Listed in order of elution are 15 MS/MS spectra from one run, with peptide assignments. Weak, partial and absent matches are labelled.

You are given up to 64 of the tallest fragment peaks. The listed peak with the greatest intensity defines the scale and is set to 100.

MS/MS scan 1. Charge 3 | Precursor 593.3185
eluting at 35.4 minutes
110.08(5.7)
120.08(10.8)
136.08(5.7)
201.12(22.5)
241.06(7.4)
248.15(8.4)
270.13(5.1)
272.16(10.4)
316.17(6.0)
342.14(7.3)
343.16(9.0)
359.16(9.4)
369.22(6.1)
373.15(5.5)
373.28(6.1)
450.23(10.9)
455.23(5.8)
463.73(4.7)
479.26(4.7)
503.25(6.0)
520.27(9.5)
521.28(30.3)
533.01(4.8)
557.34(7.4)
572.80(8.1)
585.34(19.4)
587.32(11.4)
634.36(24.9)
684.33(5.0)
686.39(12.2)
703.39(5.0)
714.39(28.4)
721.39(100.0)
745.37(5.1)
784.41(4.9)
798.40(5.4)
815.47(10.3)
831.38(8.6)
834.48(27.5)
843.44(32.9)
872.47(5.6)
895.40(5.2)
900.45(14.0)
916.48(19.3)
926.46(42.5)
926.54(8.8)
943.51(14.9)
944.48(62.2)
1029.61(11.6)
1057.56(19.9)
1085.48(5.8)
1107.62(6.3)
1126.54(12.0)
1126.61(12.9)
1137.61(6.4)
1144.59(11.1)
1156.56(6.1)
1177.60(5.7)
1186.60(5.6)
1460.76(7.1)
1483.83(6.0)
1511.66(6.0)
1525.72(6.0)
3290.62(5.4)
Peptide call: SDRLIEETISIAMATK (prob. 99%)
PTMs: none
Error: +2.5 ppm
Bonds covered: 9 of 15
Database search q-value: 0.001
From protein: Golgi SNAP receptor complex member 1 (GOSR1, O95249)
Stretches of unproven order: S1-R3, M13-K16
Explained peaks: 450.23 (y4), 521.28 (y5), 634.36 (y6), 721.39 (y7), 834.48 (y8), 359.16 (b3), 585.34 (b5), 714.39 (b6), 843.44 (b7), 944.48 (b8), 1057.56 (b9), 1144.59 (b10), 572.80 (b10 2+), 703.39 (y7-H2O), 342.14 (b3-NH3), 455.23 (b4-NH3), 926.46 (b8-H2O), 463.73 (b8-H2O 2+), 520.27 (b9-H2O 2+), 1126.61 (b10-H2O), 557.34 (a5), 686.39 (a6), 916.48 (a8), 587.32 (p-H2O 3+), 201.12 (int. IS), 272.16 (int. SIA)

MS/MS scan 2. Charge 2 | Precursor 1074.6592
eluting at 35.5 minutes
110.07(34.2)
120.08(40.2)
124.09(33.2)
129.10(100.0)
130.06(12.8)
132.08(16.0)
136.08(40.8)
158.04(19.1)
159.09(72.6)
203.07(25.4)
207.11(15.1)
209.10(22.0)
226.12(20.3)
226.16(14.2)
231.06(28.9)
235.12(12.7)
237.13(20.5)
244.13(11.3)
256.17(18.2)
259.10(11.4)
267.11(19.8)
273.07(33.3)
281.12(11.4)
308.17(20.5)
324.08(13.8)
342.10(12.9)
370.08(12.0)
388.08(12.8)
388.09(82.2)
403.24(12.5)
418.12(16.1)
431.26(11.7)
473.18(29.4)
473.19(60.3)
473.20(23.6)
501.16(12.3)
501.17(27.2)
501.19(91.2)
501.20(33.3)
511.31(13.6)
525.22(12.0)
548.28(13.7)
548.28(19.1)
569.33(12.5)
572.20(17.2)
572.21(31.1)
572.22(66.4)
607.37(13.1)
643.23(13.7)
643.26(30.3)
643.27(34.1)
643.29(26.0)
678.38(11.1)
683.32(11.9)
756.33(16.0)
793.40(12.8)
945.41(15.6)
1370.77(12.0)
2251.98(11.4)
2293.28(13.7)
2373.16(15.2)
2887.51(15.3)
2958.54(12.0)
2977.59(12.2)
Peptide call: unknown

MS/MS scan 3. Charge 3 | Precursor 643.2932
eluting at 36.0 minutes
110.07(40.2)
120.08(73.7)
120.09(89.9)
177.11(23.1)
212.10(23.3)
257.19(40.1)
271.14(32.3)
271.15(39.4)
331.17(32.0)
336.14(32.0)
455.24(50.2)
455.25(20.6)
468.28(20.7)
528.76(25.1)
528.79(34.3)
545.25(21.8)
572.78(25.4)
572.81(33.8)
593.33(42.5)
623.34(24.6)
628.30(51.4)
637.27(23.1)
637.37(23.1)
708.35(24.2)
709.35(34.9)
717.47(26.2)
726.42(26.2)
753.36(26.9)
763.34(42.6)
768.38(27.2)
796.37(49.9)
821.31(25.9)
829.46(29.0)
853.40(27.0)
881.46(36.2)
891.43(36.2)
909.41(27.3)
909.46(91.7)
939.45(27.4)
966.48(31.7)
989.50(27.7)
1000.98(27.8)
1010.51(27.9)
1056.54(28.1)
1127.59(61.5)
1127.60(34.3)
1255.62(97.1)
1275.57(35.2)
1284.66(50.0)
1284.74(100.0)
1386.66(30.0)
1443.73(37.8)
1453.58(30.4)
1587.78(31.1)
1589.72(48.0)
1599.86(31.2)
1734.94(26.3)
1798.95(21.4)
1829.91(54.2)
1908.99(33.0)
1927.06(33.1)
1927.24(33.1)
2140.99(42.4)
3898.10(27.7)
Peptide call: HSREQASLFAQMGFDGF (prob. 90%)
PTMs: none
Error: -5.4 ppm
Bonds covered: 9 of 16
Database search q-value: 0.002
From protein: Lysosomal alpha-mannosidase (MAN2B1, O00754)
Stretches of unproven order: H1-A6, F14-D15, G16-F17
Explained peaks: 709.35 (b6), 796.37 (b7), 909.46 (b8), 455.24 (b8 2+), 1056.54 (b9), 528.76 (b9 2+), 1127.59 (b10), 1255.62 (b11), 628.30 (b11 2+), 1386.66 (b12), 1443.73 (b13), 853.40 (b15 2+), 891.43 (b8-H2O), 768.38 (a7), 881.46 (a8), 336.14 (int. MGF), 110.07 (Imm-H), 120.08 (Imm-F)

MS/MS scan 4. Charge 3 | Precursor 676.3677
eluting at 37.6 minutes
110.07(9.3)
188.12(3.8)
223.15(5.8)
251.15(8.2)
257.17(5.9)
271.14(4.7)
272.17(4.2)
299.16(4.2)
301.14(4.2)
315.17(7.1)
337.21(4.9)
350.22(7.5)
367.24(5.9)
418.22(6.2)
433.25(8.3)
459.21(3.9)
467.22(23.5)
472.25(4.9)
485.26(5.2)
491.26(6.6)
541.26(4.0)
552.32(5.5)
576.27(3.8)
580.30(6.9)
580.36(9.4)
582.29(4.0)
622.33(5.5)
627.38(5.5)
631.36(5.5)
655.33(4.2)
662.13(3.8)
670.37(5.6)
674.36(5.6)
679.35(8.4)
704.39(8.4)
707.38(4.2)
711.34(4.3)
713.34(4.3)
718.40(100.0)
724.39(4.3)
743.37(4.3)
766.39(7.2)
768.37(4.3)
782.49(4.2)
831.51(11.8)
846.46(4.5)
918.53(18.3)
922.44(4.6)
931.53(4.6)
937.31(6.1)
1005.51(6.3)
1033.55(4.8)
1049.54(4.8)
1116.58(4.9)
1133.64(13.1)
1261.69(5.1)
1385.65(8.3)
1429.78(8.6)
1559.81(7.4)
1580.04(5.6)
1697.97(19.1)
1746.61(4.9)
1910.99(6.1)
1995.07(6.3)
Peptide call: DTIHIWKTNSLPLRFW (prob. 98%)
PTMs: none
Error: +1.2 ppm
Bonds covered: 8 of 15
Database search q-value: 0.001
Stretches of unproven order: D1-I3, T8-N9, P12-W16
Explained peaks: 718.40 (y5), 831.51 (y6), 918.53 (y7), 1133.64 (y9), 1261.69 (y10), 631.36 (y10 2+), 724.39 (y11 2+), 1697.97 (y13), 467.22 (b4), 580.30 (b5), 766.39 (b6), 655.33 (b11 2+), 491.26 (y3-NH3), 1116.58 (y9-NH3), 622.33 (y10-H2O 2+), 1429.78 (y11-H2O), 552.32 (a5), 670.37 (p-H2O 3+), 251.15 (int. IH), 315.17 (int. NSL), 367.24 (int. PLR), 110.07 (Imm-H)

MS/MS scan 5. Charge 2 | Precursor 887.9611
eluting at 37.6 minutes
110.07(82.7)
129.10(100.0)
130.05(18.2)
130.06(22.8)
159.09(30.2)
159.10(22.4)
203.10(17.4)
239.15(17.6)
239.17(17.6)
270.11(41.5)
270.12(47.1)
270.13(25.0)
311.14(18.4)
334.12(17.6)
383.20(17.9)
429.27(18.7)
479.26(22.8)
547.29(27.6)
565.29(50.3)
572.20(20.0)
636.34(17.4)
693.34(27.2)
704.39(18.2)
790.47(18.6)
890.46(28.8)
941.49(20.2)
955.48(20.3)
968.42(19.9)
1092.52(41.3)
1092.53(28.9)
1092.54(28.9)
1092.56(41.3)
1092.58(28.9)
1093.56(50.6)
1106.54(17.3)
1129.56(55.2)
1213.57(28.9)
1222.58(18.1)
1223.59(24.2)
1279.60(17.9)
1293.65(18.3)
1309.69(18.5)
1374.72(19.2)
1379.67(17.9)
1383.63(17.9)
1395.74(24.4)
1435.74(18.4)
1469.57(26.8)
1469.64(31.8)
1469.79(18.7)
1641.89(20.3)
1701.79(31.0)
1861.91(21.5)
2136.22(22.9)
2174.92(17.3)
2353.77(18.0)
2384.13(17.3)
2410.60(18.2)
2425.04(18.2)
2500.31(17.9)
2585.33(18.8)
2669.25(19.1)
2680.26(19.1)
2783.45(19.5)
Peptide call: (-17.03)-QPEKVQTLEAWVIHGG (prob. 90%)
PTMs: cyclisation to pyroglutamate on the N-terminus
Error: +1.5 ppm
Bonds covered: 6 of 15
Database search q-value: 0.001
From protein: ADP-ribosyl cyclase/cyclic ADP-ribose hydrolase 1 (CD38, P28907)
Stretches of unproven order: Q1-K4, T7-W11, H14-G16
Explained peaks: 270.12 (y3), 383.20 (y4), 1309.69 (y12), 565.29 (b5), 693.34 (b6), 1293.65 (b11), 547.29 (b5-H2O), 890.46 (b8-NH3), 1374.72 (b12-H2O), 110.07 (Imm-H), 159.09 (Imm-W)

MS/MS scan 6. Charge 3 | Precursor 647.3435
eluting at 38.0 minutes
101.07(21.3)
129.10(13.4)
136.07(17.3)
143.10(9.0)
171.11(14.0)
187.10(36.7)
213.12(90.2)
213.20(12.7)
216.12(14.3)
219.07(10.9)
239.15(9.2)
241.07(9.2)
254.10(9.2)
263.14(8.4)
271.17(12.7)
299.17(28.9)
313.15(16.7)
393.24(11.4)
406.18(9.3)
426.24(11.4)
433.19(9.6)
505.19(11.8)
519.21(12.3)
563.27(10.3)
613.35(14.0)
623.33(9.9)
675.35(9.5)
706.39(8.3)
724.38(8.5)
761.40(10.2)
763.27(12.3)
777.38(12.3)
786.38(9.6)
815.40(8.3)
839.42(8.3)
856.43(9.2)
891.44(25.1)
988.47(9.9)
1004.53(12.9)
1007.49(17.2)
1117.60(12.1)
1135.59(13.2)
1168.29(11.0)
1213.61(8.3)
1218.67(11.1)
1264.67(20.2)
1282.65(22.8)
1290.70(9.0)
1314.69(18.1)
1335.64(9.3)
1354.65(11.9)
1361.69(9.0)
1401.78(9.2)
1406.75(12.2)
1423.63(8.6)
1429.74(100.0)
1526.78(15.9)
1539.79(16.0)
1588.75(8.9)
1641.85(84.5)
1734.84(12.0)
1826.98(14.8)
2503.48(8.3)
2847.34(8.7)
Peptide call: LGQPNTLICHIDKFFPP (prob. 90%)
PTMs: none
Error: +3.1 ppm
Bonds covered: 5 of 16
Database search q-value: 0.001
From protein: HLA class II histocompatibility antigen, DP alpha 1 chain (HLA-DPA1, P20036)
Stretches of unproven order: P4-L7, I8-F15
Explained peaks: 213.12 (y2), 1641.85 (y14), 1826.98 (y16), 171.11 (b2), 299.17 (b3), 724.38 (b7), 1526.78 (y13-H2O), 706.39 (b7-H2O), 271.17 (a3), 313.15 (int. PNT)

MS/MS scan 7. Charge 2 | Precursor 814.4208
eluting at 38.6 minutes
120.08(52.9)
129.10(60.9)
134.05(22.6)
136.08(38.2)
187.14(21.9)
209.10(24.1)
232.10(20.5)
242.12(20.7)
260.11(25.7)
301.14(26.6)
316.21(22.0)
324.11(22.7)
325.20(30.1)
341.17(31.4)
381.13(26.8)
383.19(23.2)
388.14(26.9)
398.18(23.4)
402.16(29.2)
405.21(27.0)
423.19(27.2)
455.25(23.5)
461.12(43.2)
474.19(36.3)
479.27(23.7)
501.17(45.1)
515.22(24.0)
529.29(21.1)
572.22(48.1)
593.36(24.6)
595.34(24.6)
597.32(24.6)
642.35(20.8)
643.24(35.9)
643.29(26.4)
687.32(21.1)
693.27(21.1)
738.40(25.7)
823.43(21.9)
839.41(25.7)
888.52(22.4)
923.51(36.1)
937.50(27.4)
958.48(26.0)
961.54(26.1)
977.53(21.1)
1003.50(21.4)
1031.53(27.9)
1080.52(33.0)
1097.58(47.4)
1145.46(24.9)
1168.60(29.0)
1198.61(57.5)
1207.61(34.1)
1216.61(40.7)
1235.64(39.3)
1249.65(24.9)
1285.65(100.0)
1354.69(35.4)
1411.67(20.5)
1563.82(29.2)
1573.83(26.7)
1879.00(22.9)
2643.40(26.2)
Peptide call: AASLSTCAGLRGFFQV (prob. 90%)
PTMs: none
Error: +5.1 ppm
Bonds covered: 6 of 15
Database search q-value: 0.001
From protein: Disintegrin and metalloproteinase domain-containing protein 8 (ADAM8, P78325)
Stretches of unproven order: A1-L4, C7-A8, G9-R11, G12-F13, F14-V16
Explained peaks: 597.32 (y5), 923.51 (y8), 1097.58 (y10), 1198.61 (y11), 1285.65 (y12), 1031.53 (b11), 1235.64 (b13), 977.53 (y9-NH3), 1080.52 (y10-NH3), 325.20 (b4-H2O), 687.32 (b8-H2O), 120.08 (Imm-F)

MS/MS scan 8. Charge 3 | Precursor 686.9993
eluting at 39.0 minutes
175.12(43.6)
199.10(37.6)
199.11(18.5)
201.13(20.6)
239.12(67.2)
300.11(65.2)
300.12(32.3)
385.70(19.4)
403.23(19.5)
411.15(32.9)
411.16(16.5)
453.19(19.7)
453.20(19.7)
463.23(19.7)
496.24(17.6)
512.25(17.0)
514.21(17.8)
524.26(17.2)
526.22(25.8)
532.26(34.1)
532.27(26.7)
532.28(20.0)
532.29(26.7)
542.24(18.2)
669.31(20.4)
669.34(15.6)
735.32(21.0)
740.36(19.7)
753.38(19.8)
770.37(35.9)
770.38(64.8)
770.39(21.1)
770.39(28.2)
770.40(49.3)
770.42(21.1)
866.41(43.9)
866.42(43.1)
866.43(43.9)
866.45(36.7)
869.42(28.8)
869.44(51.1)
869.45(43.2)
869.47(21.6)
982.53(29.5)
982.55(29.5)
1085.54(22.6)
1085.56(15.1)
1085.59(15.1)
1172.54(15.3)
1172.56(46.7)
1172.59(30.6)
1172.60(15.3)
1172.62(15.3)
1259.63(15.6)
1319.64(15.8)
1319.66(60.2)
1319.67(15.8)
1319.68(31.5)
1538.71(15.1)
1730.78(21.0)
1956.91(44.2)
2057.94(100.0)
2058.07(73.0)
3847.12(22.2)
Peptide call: TPEPSDIFSCIVTHEIDR (prob. 99%)
PTMs: none
Error: +1.6 ppm
Bonds covered: 13 of 17
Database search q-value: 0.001
From protein: HLA class II histocompatibility antigen, DM alpha chain (HLA-DMA, P28067)
Stretches of unproven order: T1-P2, P4-S5, D6-I7, I16-D17
Explained peaks: 175.12 (y1), 403.23 (y3), 532.27 (y4), 669.34 (y5), 770.38 (y6), 385.70 (y6 2+), 869.45 (y7), 982.53 (y8), 1085.54 (y9), 1172.56 (y10), 1319.64 (y11), 866.42 (y15 2+), 199.10 (b2), 512.25 (b5), 740.36 (b7), 753.38 (y6-NH3), 869.42 (b8-H2O), 1172.54 (b11-H2O), 300.12 (int. PSD), 526.22 (int. PEPSD)

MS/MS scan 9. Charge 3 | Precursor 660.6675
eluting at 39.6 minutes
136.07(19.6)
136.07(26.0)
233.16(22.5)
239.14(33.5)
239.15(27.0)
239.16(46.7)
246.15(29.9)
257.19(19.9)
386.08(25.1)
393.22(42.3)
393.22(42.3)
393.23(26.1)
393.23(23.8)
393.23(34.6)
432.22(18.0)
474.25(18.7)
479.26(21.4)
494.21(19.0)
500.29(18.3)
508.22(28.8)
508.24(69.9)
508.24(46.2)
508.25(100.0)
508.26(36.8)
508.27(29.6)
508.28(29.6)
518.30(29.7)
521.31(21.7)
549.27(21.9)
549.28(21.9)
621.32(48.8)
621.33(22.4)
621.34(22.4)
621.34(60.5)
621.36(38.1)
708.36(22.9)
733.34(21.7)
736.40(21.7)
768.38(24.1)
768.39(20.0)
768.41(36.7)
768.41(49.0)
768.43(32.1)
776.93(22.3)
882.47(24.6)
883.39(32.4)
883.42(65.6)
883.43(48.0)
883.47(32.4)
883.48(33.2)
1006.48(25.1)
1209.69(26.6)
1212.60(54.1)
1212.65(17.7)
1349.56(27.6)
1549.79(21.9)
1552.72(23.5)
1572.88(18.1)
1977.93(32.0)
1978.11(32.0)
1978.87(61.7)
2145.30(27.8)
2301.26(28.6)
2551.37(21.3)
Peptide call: IFKELSSYEDFLDARF (prob. 90%)
PTMs: none
Error: +6.6 ppm
Bonds covered: 6 of 15
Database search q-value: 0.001
From protein: Leucyl-cystinyl aminopeptidase (LNPEP, Q9UIQ6)
Stretches of unproven order: I1-E4, L5-E9, A14-F16
Explained peaks: 393.23 (y3), 508.25 (y4), 621.34 (y5), 768.41 (y6), 883.43 (y7), 518.30 (b4), 549.28 (b9 2+), 1212.60 (b10), 500.29 (b4-H2O), 233.16 (a2), 136.07 (Imm-Y)

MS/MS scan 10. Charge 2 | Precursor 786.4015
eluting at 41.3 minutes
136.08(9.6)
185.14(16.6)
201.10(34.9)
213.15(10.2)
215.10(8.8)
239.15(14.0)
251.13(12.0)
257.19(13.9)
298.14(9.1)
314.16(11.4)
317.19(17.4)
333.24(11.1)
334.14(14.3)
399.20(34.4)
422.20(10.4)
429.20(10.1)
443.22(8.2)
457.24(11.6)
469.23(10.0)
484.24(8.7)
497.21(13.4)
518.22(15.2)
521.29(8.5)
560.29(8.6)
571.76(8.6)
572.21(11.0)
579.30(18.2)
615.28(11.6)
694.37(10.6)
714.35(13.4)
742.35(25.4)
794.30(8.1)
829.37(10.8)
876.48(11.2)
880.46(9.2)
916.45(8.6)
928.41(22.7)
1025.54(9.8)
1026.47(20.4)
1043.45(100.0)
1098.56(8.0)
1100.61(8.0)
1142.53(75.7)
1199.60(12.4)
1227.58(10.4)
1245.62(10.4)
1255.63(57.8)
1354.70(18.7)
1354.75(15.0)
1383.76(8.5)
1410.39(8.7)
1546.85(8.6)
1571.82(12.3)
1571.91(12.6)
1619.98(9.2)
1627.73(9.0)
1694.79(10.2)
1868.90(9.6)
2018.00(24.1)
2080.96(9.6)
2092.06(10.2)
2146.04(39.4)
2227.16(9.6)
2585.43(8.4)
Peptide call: DVVQHYWDVLVQA (prob. 99%)
PTMs: none
Error: +6.6 ppm
Bonds covered: 8 of 12
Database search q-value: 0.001
From protein: Lysosome-associated membrane glycoprotein 2 (LAMP2, P13473)
Stretches of unproven order: D1-V2, V3-H5, Q12-A13
Explained peaks: 317.19 (y3), 215.10 (b2), 579.30 (b5), 742.35 (b6), 928.41 (b7), 1043.45 (b8), 1142.53 (b9), 571.76 (b9 2+), 1255.63 (b10), 1354.70 (b11), 615.28 (int. QHYW), 136.08 (Imm-Y)

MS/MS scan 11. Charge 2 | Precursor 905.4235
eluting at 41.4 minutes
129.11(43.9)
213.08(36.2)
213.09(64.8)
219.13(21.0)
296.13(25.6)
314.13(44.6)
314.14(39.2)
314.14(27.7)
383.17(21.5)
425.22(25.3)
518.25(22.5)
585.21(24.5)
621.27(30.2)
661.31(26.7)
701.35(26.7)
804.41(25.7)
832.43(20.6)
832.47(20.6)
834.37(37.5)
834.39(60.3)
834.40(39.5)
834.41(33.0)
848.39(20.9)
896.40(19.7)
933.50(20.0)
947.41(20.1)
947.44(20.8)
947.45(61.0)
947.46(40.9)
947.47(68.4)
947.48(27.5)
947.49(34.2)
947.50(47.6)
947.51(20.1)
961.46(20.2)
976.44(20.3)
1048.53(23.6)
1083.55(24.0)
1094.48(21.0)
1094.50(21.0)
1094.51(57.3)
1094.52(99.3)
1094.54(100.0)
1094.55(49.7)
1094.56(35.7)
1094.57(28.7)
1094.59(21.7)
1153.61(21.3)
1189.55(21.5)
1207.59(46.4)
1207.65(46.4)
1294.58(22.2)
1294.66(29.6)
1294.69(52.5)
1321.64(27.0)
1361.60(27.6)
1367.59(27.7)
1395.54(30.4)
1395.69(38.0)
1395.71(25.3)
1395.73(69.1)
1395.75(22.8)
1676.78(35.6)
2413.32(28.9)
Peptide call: SDPDTSLFINVCRDID (prob. 99%)
PTMs: none
Error: +4.1 ppm
Bonds covered: 10 of 15
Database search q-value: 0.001
From protein: Cation-independent mannose-6-phosphate receptor (IGF2R, P11717)
Stretches of unproven order: S1-D2, P3-D4, N10-V11, R13-I15
Explained peaks: 518.25 (y4), 621.27 (y5), 834.37 (y7), 947.46 (y8), 1094.52 (y9), 1207.59 (y10), 1294.66 (y11), 1395.69 (y12), 804.41 (y14 2+), 976.44 (b9), 1189.55 (b11), 1676.78 (b15), 585.21 (b6-H2O), 896.40 (p-H2O 2+), 314.13 (int. PDT), 661.31 (int. PDTSLF)

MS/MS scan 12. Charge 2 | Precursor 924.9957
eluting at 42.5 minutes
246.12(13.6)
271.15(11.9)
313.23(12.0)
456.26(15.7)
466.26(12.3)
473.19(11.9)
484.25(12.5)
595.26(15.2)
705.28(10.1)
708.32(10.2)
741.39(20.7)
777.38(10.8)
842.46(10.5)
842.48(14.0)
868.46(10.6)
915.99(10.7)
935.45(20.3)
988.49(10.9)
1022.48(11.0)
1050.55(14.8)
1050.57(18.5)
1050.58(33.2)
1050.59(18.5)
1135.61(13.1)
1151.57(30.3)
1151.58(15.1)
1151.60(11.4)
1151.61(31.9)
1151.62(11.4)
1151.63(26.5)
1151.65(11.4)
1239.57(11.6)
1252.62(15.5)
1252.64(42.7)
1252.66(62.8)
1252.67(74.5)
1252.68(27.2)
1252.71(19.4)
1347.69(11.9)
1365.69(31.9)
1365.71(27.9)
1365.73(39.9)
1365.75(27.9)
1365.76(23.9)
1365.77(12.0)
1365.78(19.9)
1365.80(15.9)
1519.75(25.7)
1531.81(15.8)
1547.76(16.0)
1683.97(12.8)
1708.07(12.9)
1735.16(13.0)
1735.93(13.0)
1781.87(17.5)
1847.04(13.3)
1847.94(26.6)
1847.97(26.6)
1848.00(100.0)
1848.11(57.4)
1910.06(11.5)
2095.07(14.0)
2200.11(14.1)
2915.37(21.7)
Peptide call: LPSWLTTGNYRIESVL (prob. 90%)
PTMs: none
Error: -0.7 ppm
Bonds covered: 6 of 15
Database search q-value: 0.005
From protein: Ganglioside GM2 activator (GM2A, P17900)
Stretches of unproven order: P2-W4, G8-E13, S14-L16
Explained peaks: 1050.57 (y9), 1151.61 (y10), 1252.66 (y11), 1365.73 (y12), 1735.93 (y15), 868.46 (y15 2+), 484.25 (b4), 1531.81 (b13), 1347.69 (y12-H2O), 466.26 (b4-H2O), 456.26 (a4), 915.99 (p-H2O 2+)

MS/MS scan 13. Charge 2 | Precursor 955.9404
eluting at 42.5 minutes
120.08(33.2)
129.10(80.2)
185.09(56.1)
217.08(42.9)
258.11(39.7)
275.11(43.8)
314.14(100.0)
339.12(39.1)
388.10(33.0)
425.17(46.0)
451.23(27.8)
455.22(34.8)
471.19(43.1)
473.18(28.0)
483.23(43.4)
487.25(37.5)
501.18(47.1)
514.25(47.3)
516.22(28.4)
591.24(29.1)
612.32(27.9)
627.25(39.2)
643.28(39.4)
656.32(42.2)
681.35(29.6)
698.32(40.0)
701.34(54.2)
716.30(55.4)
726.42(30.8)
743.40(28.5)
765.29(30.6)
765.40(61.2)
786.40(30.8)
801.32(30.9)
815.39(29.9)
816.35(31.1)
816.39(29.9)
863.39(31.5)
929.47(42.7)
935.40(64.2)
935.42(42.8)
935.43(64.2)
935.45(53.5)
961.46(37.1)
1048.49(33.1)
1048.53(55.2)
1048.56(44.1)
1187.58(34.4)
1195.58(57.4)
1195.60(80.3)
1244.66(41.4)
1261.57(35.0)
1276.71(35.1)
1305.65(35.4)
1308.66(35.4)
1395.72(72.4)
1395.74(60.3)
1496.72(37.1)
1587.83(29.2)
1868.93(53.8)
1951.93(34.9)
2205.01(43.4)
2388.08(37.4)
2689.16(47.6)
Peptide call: SDPDTSLFINVCRDIDT (prob. 90%)
PTMs: none
Error: -3.4 ppm
Bonds covered: 6 of 16
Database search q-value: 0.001
From protein: Cation-independent mannose-6-phosphate receptor (IGF2R, P11717)
Stretches of unproven order: S1-D4, N10-T17
Explained peaks: 935.43 (y8), 1048.49 (y9), 1195.58 (y10), 1308.66 (y11), 1395.72 (y12), 1496.72 (y13), 716.30 (b7), 863.39 (b8), 217.08 (y2-H2O), 698.32 (b7-H2O), 120.08 (Imm-F)

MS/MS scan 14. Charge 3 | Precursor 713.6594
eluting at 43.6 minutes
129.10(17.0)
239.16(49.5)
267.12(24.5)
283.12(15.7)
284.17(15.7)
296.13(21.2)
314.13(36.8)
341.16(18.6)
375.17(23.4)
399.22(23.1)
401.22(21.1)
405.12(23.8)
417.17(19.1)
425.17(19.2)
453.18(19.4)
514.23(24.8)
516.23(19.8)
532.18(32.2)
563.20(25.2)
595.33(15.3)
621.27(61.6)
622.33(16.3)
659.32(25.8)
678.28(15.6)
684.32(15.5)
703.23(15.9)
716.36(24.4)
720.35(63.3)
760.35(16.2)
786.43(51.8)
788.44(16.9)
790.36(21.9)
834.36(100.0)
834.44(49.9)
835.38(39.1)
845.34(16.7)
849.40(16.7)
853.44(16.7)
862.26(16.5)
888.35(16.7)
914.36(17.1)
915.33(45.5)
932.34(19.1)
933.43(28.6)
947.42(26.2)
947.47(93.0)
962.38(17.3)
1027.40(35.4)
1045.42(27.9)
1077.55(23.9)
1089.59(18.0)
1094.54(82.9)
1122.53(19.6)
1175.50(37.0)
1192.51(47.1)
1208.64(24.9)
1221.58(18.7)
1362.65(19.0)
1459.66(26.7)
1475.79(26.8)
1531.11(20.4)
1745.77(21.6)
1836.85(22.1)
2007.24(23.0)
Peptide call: VDDSDPDTSLFINVCRDID (prob. 99%)
PTMs: none
Error: +4.2 ppm
Bonds covered: 9 of 18
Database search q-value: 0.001
From protein: Cation-independent mannose-6-phosphate receptor (IGF2R, P11717)
Stretches of unproven order: V1-S4, P6-T8, C15-D19
Explained peaks: 621.27 (y5), 720.35 (y6), 834.36 (y7), 947.47 (y8), 1094.54 (y9), 417.17 (b4), 532.18 (b5), 845.34 (b8), 932.34 (b9), 1045.42 (b10), 1192.51 (b11), 1077.55 (y9-NH3), 595.33 (y10-H2O 2+), 914.36 (b9-H2O), 1027.40 (b10-H2O), 296.13 (int. PDT-H2O), 314.13 (int. PDT), 835.38 (y7 iso1)

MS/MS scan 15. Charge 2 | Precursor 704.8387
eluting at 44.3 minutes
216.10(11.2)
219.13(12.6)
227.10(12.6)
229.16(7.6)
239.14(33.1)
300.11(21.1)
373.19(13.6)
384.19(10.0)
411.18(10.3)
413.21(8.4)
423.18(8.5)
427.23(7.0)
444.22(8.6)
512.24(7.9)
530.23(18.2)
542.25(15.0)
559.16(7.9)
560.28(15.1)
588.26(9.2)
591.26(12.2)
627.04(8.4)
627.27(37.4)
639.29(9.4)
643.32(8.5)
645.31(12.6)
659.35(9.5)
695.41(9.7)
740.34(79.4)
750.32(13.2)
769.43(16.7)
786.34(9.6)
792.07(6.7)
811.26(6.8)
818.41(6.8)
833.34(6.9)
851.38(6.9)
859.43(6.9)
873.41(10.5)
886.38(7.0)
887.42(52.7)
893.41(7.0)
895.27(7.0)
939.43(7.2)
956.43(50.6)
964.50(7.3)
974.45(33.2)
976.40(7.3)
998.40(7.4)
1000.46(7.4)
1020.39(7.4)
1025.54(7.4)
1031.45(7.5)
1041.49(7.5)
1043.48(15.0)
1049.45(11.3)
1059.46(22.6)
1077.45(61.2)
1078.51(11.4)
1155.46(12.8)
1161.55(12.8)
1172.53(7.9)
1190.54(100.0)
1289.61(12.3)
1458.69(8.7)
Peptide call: TPEPSDIFSCIVT (prob. 99%)
PTMs: none
Error: +2.6 ppm
Bonds covered: 8 of 12
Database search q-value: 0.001
From protein: HLA class II histocompatibility antigen, DM alpha chain (HLA-DMA, P28067)
Stretches of unproven order: T1-S5
Explained peaks: 219.13 (y2), 512.24 (b5), 627.27 (b6), 740.34 (b7), 887.42 (b8), 974.45 (b9), 1077.45 (b10), 1190.54 (b11), 1289.61 (b12), 956.43 (b9-H2O), 1059.46 (b10-H2O), 1172.53 (b11-H2O), 859.43 (a8), 1049.45 (a10), 227.10 (int. PE), 300.11 (int. PSD)

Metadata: Derived from Homo sapiens. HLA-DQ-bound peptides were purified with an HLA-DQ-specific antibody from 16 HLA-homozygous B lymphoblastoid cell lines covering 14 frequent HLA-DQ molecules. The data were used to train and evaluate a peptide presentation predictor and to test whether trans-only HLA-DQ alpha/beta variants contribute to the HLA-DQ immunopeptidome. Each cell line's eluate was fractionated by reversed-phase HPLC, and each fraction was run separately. The sample: run type: fraction series; strain: IHW09052; material: HLA-homozygous B lymphoblastoid cells; medium: RPMI with 15% fetal bovine serum and sodium pyruvate; extract: HLA-DQ-bound peptides (SPVL3 antibody affinity eluate); fraction: RP-HPLC fraction 26. The workflow contained no protease digestion step. Mass spectrometer used: TripleTOF 5600.